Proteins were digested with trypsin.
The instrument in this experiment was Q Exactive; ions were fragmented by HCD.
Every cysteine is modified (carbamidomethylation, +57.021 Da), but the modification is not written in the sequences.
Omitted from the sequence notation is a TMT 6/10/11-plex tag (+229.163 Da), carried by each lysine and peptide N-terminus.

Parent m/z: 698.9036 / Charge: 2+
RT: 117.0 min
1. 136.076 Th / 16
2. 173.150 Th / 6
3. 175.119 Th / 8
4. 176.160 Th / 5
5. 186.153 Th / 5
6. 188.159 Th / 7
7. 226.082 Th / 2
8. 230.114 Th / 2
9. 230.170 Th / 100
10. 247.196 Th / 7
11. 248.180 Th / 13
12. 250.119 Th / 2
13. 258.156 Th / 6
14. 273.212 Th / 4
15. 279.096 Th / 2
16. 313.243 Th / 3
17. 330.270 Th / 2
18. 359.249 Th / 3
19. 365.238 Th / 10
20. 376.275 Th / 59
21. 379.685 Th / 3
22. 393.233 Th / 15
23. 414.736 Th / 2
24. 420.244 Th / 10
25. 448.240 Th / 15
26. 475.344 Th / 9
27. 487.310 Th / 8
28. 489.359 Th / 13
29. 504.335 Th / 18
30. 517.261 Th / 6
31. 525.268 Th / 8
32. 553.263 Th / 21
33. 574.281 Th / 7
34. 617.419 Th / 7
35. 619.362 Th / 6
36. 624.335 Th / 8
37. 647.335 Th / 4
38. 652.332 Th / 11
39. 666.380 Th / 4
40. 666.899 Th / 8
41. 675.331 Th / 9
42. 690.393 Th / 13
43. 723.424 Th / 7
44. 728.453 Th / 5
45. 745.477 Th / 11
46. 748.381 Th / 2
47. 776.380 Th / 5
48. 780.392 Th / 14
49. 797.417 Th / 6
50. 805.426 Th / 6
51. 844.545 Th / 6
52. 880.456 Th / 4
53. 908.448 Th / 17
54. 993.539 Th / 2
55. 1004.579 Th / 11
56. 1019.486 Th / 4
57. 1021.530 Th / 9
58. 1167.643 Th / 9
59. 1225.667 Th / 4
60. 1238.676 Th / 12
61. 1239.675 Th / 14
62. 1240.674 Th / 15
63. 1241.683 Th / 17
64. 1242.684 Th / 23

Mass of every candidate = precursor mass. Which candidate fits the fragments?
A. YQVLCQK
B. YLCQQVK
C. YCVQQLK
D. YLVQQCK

YCVQQLK, choice C. Matched ions (b and y): 5 for A, 5 for B, 12 for C and 4 for D.

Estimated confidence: confident
What each peak is: 376.275 [y1], 489.359 [y2], 617.419 [y3], 745.477 [y4], 844.545 [y5], 1004.579 [y6], 393.233 [b1], 553.263 [b2], 652.332 [b3], 780.392 [b4], 908.448 [b5], 1021.530 [b6], 359.249 [y1-17], 728.453 [y4-17], 365.238 [a1], 525.268 [a2], 624.335 [a3], 880.456 [a5], 993.539 [a6], 690.393 [prec-17(2+)], 136.076 [immonium Y], 230.170 [tag ion]